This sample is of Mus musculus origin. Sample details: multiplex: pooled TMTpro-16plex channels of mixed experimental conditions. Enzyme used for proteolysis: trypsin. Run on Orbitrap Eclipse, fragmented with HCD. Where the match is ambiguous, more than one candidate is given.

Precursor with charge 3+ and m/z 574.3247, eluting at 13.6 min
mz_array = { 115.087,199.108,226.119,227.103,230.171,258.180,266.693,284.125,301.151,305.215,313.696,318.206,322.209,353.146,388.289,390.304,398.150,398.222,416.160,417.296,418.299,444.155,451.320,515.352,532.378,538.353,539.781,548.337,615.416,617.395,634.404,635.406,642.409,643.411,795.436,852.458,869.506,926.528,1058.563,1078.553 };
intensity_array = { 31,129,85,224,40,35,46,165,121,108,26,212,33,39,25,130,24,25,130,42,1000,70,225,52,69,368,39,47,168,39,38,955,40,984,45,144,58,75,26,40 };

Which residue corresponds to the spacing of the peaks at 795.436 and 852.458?
The gap amounts to 57.022; the matching residue is glycine (G) at residue mass 57.021.

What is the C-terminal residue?
K = lysine.

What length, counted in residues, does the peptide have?
It contains 10 residues.

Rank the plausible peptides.
[TMTpro]-LPQPEGC[Carbamidomethyl]PSK[TMTpro]
Probability: 99%

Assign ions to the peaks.
y1+ = 451.320, y2+ = 538.353, y3+ = 635.406, y3++ = 318.206, y4+ = 795.436, y4++ = 398.222, y5+ = 852.458, y7+ = 1078.553, y7++ = 539.781, b1+ = 418.299, b2+ = 515.352, b3+ = 643.411, b5+ = 869.506, b6+ = 926.528, y3-H2O+ = 617.395, a1+ = 390.304, a3+ = 615.416, int PE-CO = 199.108, int PQ = 226.119, int PE = 227.103, int PEG = 284.125, int PEGC[Carbamidomethyl] = 444.155, whole tag = 305.215

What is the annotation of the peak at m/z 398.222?
The peak at m/z 398.222 is y4++: the last 4 residues (CPSK), charge 2+.

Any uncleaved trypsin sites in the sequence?
None.

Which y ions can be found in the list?
y1, y2, y3, y4, y5 and y7.

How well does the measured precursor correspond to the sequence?
From the calculated m/z, 574.3231, an error of +2.8 ppm follows.